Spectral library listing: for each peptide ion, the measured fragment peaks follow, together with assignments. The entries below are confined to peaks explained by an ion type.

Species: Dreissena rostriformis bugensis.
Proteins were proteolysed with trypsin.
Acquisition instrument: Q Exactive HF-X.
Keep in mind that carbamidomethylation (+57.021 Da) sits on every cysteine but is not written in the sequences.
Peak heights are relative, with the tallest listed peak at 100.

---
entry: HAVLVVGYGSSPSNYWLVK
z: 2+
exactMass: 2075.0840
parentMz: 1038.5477
peakList:
  110.072: 54  # imm(H)
  129.103: 23  # y1-H2O
  136.076: 18  # imm(Y)
  147.112: 28  # y1
  159.092: 38  # imm(W)
  181.109: 16  # a2
  209.103: 100  # b2
  246.181: 17  # y2
  290.161: 42  # b3-H2O
  308.172: 67  # b3
  421.255: 77  # b4
  492.330: 22  # a5
  520.324: 67  # b5
  545.341: 18  # y4
  619.401: 43  # b6
  761.365: 16  # PSNYWL internal
  766.391: 15  # b15++
  1006.538: 32  # y8
  1237.620: 21  # y11
  1457.699: 32  # y13
  1556.756: 19  # y14
  1557.764: 22  # y14 13C
P(correct): 0.99

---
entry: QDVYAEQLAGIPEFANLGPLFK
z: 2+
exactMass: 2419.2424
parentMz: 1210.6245
peakList:
  101.071: 18  # a1
  136.075: 42  # imm(Y)
  235.107: 16  # YA internal
  244.092: 53  # b2
  258.108: 12  # EQ internal
  268.164: 12  # GIP internal
  294.181: 22  # y2
  325.150: 17  # b3-H2O
  329.145: 22  # AEQ internal
  343.161: 78  # b3
  364.149: 15  # YAE internal
  378.165: 12  # DVY internal
  449.200: 17  # DVYA internal
  489.195: 39  # b4-NH3
  492.206: 20  # YAEQ internal
  504.319: 52  # y4
  506.222: 16  # b4
  560.230: 34  # b5-NH3
  561.337: 100  # y5
  577.259: 18  # b5
  674.426: 36  # y6
  688.290: 14  # b6-H2O
  689.270: 21  # b6-NH3
  706.302: 25  # b6
  788.465: 35  # y7
  816.350: 16  # b7-H2O
  859.493: 16  # y8
  929.427: 14  # b8-H2O
  930.422: 37  # b8-NH3
  947.443: 17  # b8
  1001.459: 14  # b9-NH3
  1006.568: 39  # y9
  1018.485: 25  # b9
  1201.619: 29  # precursor-H2O++
  1402.769: 40  # y13
  1473.811: 49  # y14
P(correct): 0.99

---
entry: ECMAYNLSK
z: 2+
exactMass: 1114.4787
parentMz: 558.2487
peakList:
  102.055: 23  # a1
  104.053: 33  # imm(M)
  129.102: 55  # y1-H2O
  130.087: 21  # y1-NH3
  136.076: 37  # imm(Y)
  147.113: 33  # y1
  234.145: 41  # y2
  272.070: 100  # b2-H2O
  290.080: 30  # b2
  347.229: 24  # y3
  349.151: 27  # AYN internal
  403.110: 43  # b3-H2O
  461.271: 32  # y4
  474.146: 12  # b4-H2O
  480.191: 11  # MAYN internal
  624.335: 54  # y5
  695.372: 72  # y6
  826.411: 55  # y7
P(correct): 0.99

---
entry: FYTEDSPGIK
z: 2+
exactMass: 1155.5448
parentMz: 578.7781
peakList:
  120.081: 100  # imm(F)
  129.102: 31  # y1-H2O
  130.086: 9  # y1-NH3
  136.075: 95  # imm(Y)
  147.112: 14  # y1
  155.081: 7  # PG internal
  171.112: 7  # GI internal
  231.098: 5  # TE internal
  260.197: 7  # y2
  268.164: 5  # PGI internal
  283.143: 99  # a2
  311.138: 15  # b2
  414.271: 47  # y4
  496.238: 7  # y9-H2O++
  501.302: 24  # y5
  616.329: 23  # y6
  727.357: 7  # y7-H2O
  745.368: 24  # y7
  828.410: 7  # y8-H2O
  846.417: 83  # y8
  991.479: 5  # y9-H2O
  1009.483: 12  # y9
P(correct): 0.99

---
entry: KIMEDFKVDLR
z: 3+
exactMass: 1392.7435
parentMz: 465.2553
peakList:
  101.108: 5  # a1
  104.053: 16  # imm(M)
  120.081: 27  # imm(F)
  129.113: 5  # imm(R)
  175.119: 25  # y1
  271.176: 5  # y2-NH3
  288.203: 100  # y2
  307.187: 5  # y5-NH3++
  315.701: 7  # y5++
  376.117: 14  # MED internal
  389.231: 11  # y6++
  403.230: 18  # y3
  502.300: 40  # y4
  576.792: 7  # y9++
  600.266: 6  # b5-NH3
  617.298: 6  # b5
  630.393: 19  # y5
  777.454: 8  # y6
  892.491: 10  # y7
  1021.531: 9  # y8
P(correct): 0.99